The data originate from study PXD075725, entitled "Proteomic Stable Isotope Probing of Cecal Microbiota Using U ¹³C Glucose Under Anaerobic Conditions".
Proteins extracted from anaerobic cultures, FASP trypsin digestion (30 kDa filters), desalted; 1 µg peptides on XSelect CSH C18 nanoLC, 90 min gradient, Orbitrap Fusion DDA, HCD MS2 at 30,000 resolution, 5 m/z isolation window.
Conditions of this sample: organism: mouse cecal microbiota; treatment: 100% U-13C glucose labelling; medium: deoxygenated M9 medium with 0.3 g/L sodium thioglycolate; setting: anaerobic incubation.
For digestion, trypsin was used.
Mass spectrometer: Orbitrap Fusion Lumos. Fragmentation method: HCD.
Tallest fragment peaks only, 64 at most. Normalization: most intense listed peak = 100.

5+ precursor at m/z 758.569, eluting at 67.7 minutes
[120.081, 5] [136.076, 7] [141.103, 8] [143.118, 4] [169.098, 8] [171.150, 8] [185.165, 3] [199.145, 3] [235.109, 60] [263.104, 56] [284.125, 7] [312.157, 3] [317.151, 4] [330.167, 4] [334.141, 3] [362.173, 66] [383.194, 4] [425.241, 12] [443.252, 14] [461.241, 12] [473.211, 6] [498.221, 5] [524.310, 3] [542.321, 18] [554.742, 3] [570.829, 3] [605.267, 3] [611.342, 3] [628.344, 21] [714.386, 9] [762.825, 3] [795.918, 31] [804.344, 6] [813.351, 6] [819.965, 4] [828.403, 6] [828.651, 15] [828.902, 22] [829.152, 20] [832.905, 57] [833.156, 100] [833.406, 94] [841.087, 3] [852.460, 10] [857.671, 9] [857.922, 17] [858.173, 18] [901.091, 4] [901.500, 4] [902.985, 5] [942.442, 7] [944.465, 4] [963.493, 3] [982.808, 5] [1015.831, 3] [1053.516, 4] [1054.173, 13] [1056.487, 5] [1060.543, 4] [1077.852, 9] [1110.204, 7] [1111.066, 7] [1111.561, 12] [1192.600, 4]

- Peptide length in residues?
  The peptide has 33 residues.

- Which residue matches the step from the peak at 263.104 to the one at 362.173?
  The two peaks differ by 99.069; this matches valine (V), residue mass 99.068.

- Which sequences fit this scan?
  DFVVPADVDYFHYTSNNTIYGTELRKDPEVGAR
Estimated confidence: very high
Alternatives: -

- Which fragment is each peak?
  628.344 (y6) | 570.829 (y10++) | 714.386 (y13++) | 795.918 (y14++) | 852.460 (y15++) | 902.985 (y16++) | 1060.543 (y19++) | 1111.066 (y20++) | 1192.600 (y21++) | 841.087 (y22+++) | 944.465 (y24+++) | 982.808 (y25+++) | 1015.831 (y26+++) | 1054.173 (y27+++) | 1077.852 (y28+++) | 1110.204 (y29+++) | 263.104 (b2) | 362.173 (b3) | 461.241 (b4) | 235.109 (a2) | 284.125 (int. PAD) | 383.194 (int. VPAD) | 498.221 (int. PADVD) | 120.081 (imm(F)) | 136.076 (imm(Y)) | 1111.561 (y20++ isotope)